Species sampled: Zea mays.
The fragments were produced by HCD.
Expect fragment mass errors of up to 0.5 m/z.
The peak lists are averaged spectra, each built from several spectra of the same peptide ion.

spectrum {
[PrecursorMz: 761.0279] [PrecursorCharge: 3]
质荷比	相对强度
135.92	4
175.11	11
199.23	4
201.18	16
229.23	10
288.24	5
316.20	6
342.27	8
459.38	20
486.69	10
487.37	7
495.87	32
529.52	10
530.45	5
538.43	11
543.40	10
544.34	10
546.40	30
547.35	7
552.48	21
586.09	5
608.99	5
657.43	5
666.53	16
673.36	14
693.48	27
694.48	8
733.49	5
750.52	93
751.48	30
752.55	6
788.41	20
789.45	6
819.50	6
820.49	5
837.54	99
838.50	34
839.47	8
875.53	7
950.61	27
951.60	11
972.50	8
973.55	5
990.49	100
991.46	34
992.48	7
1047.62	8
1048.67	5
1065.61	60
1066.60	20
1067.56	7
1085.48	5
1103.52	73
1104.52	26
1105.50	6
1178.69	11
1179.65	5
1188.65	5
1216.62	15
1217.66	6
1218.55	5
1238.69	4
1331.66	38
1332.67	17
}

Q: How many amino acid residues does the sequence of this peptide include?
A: Length: 21 residues.

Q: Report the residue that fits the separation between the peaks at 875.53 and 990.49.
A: The distance between the peaks is 114.96, which fits the residue mass of aspartate (D), 115.03.

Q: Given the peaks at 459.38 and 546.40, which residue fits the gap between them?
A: The two peaks differ by 87.02; this matches serine (S), residue mass 87.03.

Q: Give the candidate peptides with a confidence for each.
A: {"SGRNEEDSDLIDLSGFSGNLR": 0.99}

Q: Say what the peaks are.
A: 990.49 b9, 837.54 y8, 750.52 y7, 1103.52 b10, 1065.61 y10, 1331.66 b12, 838.50 y8 iso1, 991.46 b9 iso1, 495.87 b9(2+), 546.40 y5, 751.48 y7 iso1, 693.48 y6, 950.61 y9, 1104.52 b10 iso1, 552.48 b10(2+), 459.38 y4, 1066.60 y10 iso1, 788.41 b7, 1332.67 b12 iso1, 666.53 b12(2+), 1216.62 b11, 673.36 b6, 175.11 y1, 1178.69 y11, 951.60 y9 iso1, 543.40 b10-H2O(2+), 694.48 y6 iso1, 1047.62 y10-H2O, 972.50 b9-H2O, 547.35 y5 iso1, 875.53 b8, 789.45 b7 iso1, 1217.66 b11 iso1, 819.50 y8-H2O, 1048.67 y10-H2O iso1, 288.24 y2, 733.49 y7-NH3, 608.99 b11(2+), 973.55 b9-H2O iso1, 657.43 b12-H2O(2+), 1179.65 y11 iso1, 1085.48 b10-H2O

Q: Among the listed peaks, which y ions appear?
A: y1, y2, y4, y5, y6, y7, y8, y9, y10 and y11.